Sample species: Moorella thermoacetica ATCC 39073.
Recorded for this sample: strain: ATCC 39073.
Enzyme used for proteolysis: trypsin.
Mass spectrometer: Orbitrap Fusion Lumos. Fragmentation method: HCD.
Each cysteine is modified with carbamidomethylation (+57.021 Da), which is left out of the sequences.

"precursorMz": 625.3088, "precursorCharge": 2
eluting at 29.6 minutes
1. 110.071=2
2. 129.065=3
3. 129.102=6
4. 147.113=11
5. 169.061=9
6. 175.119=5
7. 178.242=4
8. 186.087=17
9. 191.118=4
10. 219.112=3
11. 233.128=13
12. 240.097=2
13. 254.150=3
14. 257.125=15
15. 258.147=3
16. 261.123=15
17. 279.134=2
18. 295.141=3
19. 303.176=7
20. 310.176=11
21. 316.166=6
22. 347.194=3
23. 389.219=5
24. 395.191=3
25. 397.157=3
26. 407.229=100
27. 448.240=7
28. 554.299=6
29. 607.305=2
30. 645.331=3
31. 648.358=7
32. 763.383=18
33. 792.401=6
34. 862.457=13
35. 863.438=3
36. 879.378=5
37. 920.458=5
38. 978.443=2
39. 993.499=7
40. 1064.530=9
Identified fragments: 147.113 -> y1 +K; 347.194 -> y3 +AE; 448.240 -> y4 +T; 648.358 -> y6 +SI; 763.383 -> y7 +N[Deamidated]; 862.457 -> y8 +V; 993.499 -> y9 +M; 1064.530 -> y10 +A; 186.087 -> b2 +GQ; 257.125 -> b3 +A; 129.102 -> y1-H2O; 258.147 -> y2-H2O; 316.166 -> y6-NH3++; 169.061 -> b2-NH3; 240.097 -> b3-NH3
First choice: GQAMVN[Deamidated]SITAEK
Estimated confidence: 0.99
Modified residues: deamidation on N6
Formula: C51H88N14O20S
Error: +0.8 ppm
Explained intensity: 38%
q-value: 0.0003
Precursor neutral mass: 1248.603 Da